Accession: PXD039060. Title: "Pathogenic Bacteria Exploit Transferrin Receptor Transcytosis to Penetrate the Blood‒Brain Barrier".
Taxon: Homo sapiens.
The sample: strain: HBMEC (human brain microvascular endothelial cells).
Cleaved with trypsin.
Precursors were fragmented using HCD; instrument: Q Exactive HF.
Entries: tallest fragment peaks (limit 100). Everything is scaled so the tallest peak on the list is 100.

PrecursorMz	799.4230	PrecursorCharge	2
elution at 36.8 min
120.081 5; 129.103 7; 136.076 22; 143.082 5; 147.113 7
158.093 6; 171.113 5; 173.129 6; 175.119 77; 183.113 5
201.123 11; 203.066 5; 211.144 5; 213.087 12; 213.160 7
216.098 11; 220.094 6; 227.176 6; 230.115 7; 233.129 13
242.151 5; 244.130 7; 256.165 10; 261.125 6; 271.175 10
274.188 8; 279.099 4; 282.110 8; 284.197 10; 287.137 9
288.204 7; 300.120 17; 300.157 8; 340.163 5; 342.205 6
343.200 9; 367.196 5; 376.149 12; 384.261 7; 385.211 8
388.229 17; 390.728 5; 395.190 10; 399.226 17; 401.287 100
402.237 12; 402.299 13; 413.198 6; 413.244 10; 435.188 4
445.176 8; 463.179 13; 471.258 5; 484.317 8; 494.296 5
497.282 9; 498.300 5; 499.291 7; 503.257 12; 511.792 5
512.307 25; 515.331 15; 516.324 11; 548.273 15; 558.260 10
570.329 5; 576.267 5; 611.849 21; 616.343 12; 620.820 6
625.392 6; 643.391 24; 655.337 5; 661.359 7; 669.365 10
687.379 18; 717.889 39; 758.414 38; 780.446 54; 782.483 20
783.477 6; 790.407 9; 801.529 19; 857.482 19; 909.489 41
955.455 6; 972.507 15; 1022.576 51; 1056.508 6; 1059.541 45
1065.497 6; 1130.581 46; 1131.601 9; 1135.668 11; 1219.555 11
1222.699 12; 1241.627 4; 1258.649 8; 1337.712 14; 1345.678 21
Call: YPDSILEHQIQVR
Certainty: very strong
Alternatives: n/a
Modifications: none; Molecular formula: C71H112N20O22; Precursor mass error: +3.4 ppm; Matched intensity: 41%; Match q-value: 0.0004; Protein: DNA replication licensing factor MCM4 (MCM4, P33991); Residues whose order the peaks leave open: I10-Q11
Assigned peaks:
- 136.08: Y immonium
- 158.09: y1-NH3
- 175.12: y1
- 233.13: a2
- 261.13: b2
- 274.19: y2
- 282.11: internal-PDS-H2O
- 300.12: internal-PDS
- 376.15: b3
- 390.73: y6++
- 435.19: a4
- 445.18: b4-H2O
- 463.18: b4
- 498.30: y4-NH3
- 511.79: y8++
- 515.33: y4
- 548.27: a5
- 558.26: b5-H2O
- 576.27: b5
- 611.85: y10++
- 643.39: y5
- 669.37: y11++
- 717.89: y12++
- 780.45: y6
- 790.41: precursor-H2O++
- 909.49: y7
- 955.46: b8
- 1022.58: y8
- 1065.50: b9-H2O
- 1135.67: y9
- 1222.70: y10
- 1337.71: y11